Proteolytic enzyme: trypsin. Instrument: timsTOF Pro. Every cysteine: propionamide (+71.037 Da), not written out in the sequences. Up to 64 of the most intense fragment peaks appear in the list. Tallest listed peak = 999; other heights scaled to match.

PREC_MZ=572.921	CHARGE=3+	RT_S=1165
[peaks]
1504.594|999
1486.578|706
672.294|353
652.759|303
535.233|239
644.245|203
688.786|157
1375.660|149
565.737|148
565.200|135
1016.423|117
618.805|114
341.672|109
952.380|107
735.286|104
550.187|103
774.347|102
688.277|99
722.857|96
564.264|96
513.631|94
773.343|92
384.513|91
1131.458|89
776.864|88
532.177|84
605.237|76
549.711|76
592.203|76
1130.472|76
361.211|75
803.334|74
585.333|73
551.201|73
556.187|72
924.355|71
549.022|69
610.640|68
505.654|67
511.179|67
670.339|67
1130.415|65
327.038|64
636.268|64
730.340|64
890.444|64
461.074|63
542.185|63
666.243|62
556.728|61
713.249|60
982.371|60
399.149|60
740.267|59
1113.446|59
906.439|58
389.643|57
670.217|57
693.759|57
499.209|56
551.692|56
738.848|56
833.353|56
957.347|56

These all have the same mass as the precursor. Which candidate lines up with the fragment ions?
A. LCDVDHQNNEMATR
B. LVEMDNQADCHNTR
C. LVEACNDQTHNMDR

Answer: C
How many b and y ions does each candidate match? 0 for A, 3 for B and 9 for C.

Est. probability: 0.99
Peak assignments: y12 at 1504.594, y12-H2O at 1486.578, y5 at 672.294, y10^2+ at 652.759, y4 at 535.233, y10-NH3^2+ at 644.245, y9^2+ at 565.737, y8 at 1016.423, y11^2+ at 688.277, y6 at 773.343, y9 at 1130.472, y9-H2O^2+ at 556.728, y9-NH3 at 1113.446